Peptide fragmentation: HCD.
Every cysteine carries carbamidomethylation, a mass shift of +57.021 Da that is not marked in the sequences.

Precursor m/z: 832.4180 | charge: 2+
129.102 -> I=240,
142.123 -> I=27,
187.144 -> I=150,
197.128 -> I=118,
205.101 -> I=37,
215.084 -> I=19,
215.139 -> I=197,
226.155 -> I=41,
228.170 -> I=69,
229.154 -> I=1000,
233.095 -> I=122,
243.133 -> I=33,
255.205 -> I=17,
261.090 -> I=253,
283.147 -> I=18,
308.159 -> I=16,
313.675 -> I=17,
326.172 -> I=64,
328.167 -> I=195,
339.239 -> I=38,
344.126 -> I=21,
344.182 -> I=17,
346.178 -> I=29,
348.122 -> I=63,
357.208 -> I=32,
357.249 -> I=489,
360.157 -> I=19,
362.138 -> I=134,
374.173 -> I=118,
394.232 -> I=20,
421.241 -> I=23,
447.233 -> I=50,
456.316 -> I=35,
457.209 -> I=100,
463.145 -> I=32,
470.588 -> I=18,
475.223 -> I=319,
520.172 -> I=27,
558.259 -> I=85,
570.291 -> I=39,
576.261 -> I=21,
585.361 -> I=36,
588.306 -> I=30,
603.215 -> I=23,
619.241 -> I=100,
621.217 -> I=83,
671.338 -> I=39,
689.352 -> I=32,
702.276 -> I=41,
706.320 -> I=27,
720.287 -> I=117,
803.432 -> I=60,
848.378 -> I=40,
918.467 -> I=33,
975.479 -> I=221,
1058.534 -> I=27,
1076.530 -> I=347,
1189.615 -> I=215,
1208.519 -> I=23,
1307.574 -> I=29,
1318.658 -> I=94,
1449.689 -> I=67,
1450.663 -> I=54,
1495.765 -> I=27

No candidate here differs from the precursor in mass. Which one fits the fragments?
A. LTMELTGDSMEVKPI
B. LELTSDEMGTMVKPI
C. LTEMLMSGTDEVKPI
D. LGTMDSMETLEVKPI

Answer: A (LTMELTGDSMEVKPI). For the b and y ions, the match counts are 18 for A, 6 for B, 13 for C and 6 for D.

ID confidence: firm, 99%
Annotation:
a2: 187.144
b2-H2O: 197.128
int TM-CO: 205.101
int TM-H2O: 215.084
b2: 215.139
int KP: 226.155
int VK: 228.170
y2: 229.154
int TM: 233.095
int EL: 243.133
int ME: 261.090
int ELT-H2O: 326.172
b3-H2O: 328.167
y3-H2O: 339.239
int TME-H2O: 344.126
int ELT: 344.182
b3: 346.178
int SME: 348.122
y3: 357.249
int MEV: 360.157
int TME: 362.138
int MEL: 374.173
y4: 456.316
b4-H2O: 457.209
int DSME: 463.145
b4: 475.223
b5-H2O: 570.291
y5: 585.361
b5: 588.306
b6-H2O: 671.338
b6: 689.352
y7: 803.432
y8: 918.467
y9: 975.479
y10: 1076.530
y11: 1189.615
b11: 1208.519
b12: 1307.574
y12: 1318.658
y13: 1449.689